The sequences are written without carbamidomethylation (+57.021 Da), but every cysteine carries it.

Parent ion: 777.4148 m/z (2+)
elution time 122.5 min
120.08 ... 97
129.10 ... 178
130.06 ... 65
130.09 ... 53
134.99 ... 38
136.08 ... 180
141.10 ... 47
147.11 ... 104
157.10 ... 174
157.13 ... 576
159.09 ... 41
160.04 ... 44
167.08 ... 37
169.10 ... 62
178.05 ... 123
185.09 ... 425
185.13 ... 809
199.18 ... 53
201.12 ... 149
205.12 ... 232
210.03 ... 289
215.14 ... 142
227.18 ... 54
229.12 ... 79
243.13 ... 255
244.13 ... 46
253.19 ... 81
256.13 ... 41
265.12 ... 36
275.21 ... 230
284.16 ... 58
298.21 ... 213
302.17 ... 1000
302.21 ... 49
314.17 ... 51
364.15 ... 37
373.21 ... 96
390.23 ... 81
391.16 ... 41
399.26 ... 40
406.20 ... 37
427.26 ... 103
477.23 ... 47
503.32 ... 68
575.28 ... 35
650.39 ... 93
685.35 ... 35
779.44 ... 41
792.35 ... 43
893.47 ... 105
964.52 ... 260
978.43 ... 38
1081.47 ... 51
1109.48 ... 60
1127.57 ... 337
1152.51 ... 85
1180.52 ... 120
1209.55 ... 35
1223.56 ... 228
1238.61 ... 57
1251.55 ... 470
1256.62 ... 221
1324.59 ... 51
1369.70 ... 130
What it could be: {"ALLEYANEFLDKK": "99%"}
PTMs: none | Formula: C72H112N16O22 | Calculated monoisotopic mass: 1552.8137 Da | Intensity explained: 53% | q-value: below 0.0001 | From protein: Uncharacterized protein (LtaPh_2409100, A0A640KI98) | Protein positions: 476-488 | Taxon: Leishmania tarentolae | Observed mass: 1552.815 Da | Stretches of unproven order: A1-L2
Fragment matches:
120.08 ... 97 (imm. F)
129.10 ... 178 (y1-H2O)
130.06 ... 65 (none)
130.09 ... 53 (y1-NH3)
134.99 ... 38 (none)
136.08 ... 180 (imm. Y)
141.10 ... 47 (none)
147.11 ... 104 (y1)
157.10 ... 174 (none)
157.13 ... 576 (a2)
159.09 ... 41 (none)
160.04 ... 44 (none)
167.08 ... 37 (none)
169.10 ... 62 (none)
178.05 ... 123 (none)
185.09 ... 425 (none)
185.13 ... 809 (b2)
199.18 ... 53 (int(LL-CO))
201.12 ... 149 (none)
205.12 ... 232 (none)
210.03 ... 289 (none)
215.14 ... 142 (int(LE-CO))
227.18 ... 54 (int(LL))
229.12 ... 79 (none)
243.13 ... 255 (int(LE))
244.13 ... 46 (int(DK))
253.19 ... 81 (none)
256.13 ... 41 (none)
265.12 ... 36 (none)
275.21 ... 230 (y2)
284.16 ... 58 (none)
298.21 ... 213 (b3)
302.17 ... 1000 (none)
302.21 ... 49 (none)
314.17 ... 51 (none)
364.15 ... 37 (int(EYA))
373.21 ... 96 (y3-NH3)
390.23 ... 81 (y3)
391.16 ... 41 (int(NEF))
399.26 ... 40 (a4)
406.20 ... 37 (int(LEY))
427.26 ... 103 (b4)
477.23 ... 47 (int(LEYA))
503.32 ... 68 (y4)
575.28 ... 35 (none)
650.39 ... 93 (y5)
685.35 ... 35 (y11²⁺)
779.44 ... 41 (y6)
792.35 ... 43 (none)
893.47 ... 105 (y7)
964.52 ... 260 (y8)
978.43 ... 38 (none)
1081.47 ... 51 (none)
1109.48 ... 60 (none)
1127.57 ... 337 (y9)
1152.51 ... 85 (none)
1180.52 ... 120 (none)
1209.55 ... 35 (none)
1223.56 ... 228 (none)
1238.61 ... 57 (y10-H2O)
1251.55 ... 470 (none)
1256.62 ... 221 (y10)
1324.59 ... 51 (none)
1369.70 ... 130 (y11)
Further peaks fit a co-eluting peptide: VEDYERWMAAPSV, 2+, precursor 776.86. Ions: y2 (205.12) | b2 (229.12) | y3 (302.17) | b6 (792.35) | b7 (978.43) | b8 (1109.48) | b9 (1180.52) | b10 (1251.55)

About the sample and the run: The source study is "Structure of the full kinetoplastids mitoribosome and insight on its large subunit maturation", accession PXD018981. Organisms in this study: Leishmania tarentolae and Trypanosoma cruzi cruzi. The digestion used trypsin. The measurements used Q Exactive as the mass spectrometer and HCD for fragmentation.